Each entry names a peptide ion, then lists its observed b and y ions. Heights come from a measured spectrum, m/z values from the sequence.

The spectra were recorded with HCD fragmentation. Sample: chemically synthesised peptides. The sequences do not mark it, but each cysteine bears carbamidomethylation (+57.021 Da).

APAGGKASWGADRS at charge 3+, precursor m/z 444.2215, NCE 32
106.050[2] <y1>
169.097[32] <b2>
224.611[1] <y4^2>
240.134[3] <b3>
241.640[1] <b6^2>
262.151[13] <y2>
297.156[1] <b4>
346.162[2] <y6^2>
354.177[1] <b5>
377.178[6] <y3>
448.215[10] <y4>
482.272[3] <b6>
489.244[8] <y9^2>
505.237[69] <y5>
517.754[8] <y10^2>
546.265[44] <y11^2>
553.309[1] <b7>
581.784[100] <y12^2>
613.307[1] <b13^2>
630.310[15] <y13^2>
691.316[25] <y6>
778.348[39] <y7>
849.385[40] <y8>
977.480[1] <y9>
1034.501[1] <y10>
1091.523[2] <y11>
1162.560[1] <y12>

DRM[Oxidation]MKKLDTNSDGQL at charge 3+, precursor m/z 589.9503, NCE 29
132.102[68] <y1>
317.182[3] <y3>
460.246[4] <b7^2>
517.760[10] <b8^2>
568.284[15] <b9^2>
625.305[29] <b10^2>
668.821[27] <b11^2>
726.334[86] <b12^2>
754.845[58] <b13^2>
818.875[100] <b14^2>

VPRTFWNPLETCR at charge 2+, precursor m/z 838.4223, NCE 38
175.119[100] <y1>
197.128[6] <b2>
335.150[5] <y2>
353.230[14] <b3>
436.197[33] <y3>
451.238[8] <b7^2>
499.764[14] <b8^2>
740.362[20] <y11^2>
775.377[49] <y6>
788.888[19] <y12^2>
889.420[25] <y7>
901.468[49] <b7>
1075.499[27] <y8>
1222.567[25] <y9>
1240.647[15] <b10>
1323.615[30] <y10>

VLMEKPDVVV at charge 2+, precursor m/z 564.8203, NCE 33
118.086[35] <y1>
213.160[70] <b2>
217.155[24] <y2>
344.200[7] <b3>
407.212[4] <b7^2>
456.747[2] <b8^2>
473.243[14] <b4>
528.303[30] <y5>
601.338[7] <b5>
656.398[15] <y6>
785.440[16] <y7>
813.417[38] <b7>
912.486[100] <b8>
916.481[51] <y8>
1011.554[13] <b9>
1029.565[10] <y9>

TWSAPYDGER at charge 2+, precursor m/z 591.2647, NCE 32
175.119[29] <y1>
288.134[41] <b2>
361.183[30] <y3>
368.667[7] <y6^2>
375.166[7] <b3>
736.326[71] <y6>
807.363[23] <y7>
894.395[100] <y8>

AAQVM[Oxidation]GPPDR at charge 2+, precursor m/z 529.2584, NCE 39
143.081[32] <b2>
175.119[36] <y1>
271.140[46] <b3>
290.146[4] <y2>
344.658[3] <y6^2>
370.208[7] <b4>
387.199[14] <y3>
394.192[2] <y7^2>
484.251[37] <y4>
517.244[1] <b5>
541.273[100] <y5>
688.308[43] <y6>
787.377[25] <y7>
915.435[5] <y8>
986.472[1] <y9>

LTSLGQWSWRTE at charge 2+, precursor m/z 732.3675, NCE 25
148.060[66] <y1>
215.139[45] <b2>
249.108[24] <y2>
302.171[16] <b3>
405.209[35] <y3>
591.289[42] <y4>
625.302[29] <y10^2>
658.841[31] <b11^2>
678.321[77] <y5>
864.400[92] <y6>
992.458[29] <y7>
1049.480[100] <y8>
1249.596[54] <y10>

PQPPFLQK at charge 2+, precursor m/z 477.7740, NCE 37
147.113[8] <y1>
226.119[52] <b2>
275.171[10] <y2>
316.692[4] <y5^2>
323.171[1] <b3>
365.218[8] <y6^2>
388.255[14] <y3>
535.324[8] <y4>
567.293[4] <b5>
632.377[36] <y5>
680.377[2] <b6>
729.429[100] <y6>

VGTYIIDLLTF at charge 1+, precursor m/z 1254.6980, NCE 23
421.208[2] <b4>
534.292[20] <b5>
647.376[27] <b6>
721.413[9] <y6>
762.403[48] <b7>
834.497[2] <y7>
875.487[99] <b8>
988.571[100] <b9>
1089.619[46] <b10>

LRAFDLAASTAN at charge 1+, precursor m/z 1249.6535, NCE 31
270.192[4] <b2>
341.230[1] <b3>
488.298[3] <b4>
603.325[100] <b5>
716.409[6] <b6>
787.446[5] <b7>
858.483[6] <b8>
945.515[4] <b9>
1046.563[4] <b10>
1117.600[12] <b11>

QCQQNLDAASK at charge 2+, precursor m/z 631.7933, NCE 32
147.113[33] <y1>
234.145[100] <y2>
289.096[51] <b2>
305.182[58] <y3>
376.219[85] <y4>
417.155[21] <b3>
487.749[4] <y9^2>
491.246[83] <y5>
545.214[2] <b4>
567.764[9] <y10^2>
604.330[55] <y6>
659.257[2] <b5>
718.373[98] <y7>
846.432[61] <y8>
887.368[2] <b7>
974.490[44] <y9>
1116.474[5] <b10>
1134.521[13] <y10>

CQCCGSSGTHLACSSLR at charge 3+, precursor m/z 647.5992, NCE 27
289.096[32] <b2>
449.127[17] <b3>
472.243[7] <y8^2>
551.277[4] <y10^2>
594.793[13] <y11^2>
622.298[5] <y5>
666.820[37] <y13^2>
693.335[22] <y6>
746.835[48] <y14^2>
806.419[13] <y7>
826.851[100] <y15^2>

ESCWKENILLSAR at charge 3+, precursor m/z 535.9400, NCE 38
167.098[1] <y3^2>
175.119[27] <y1>
217.082[2] <b2>
223.640[1] <y4^2>
246.156[6] <y2>
280.182[1] <y5^2>
333.188[50] <y3>
377.113[4] <b3>
446.272[100] <y4>
467.690[1] <b7^2>
522.314[3] <y9^2>
524.232[1] <b8^2>
559.356[51] <y5>
563.192[1] <b4>
615.354[1] <y10^2>
672.440[4] <y6>
691.287[1] <b5>
695.369[1] <y11^2>
738.885[1] <y12^2>
786.483[5] <y7>
820.329[2] <b6>
915.526[8] <y8>
934.372[4] <b7>
1043.621[3] <y9>
1047.456[1] <b8>
1229.700[1] <y10>

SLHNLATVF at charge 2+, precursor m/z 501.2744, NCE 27
166.086[100] <y1>
265.155[13] <y2>
418.735[6] <b8^2>
565.309[10] <b5>
636.346[19] <b6>
737.394[28] <b7>
836.462[26] <b8>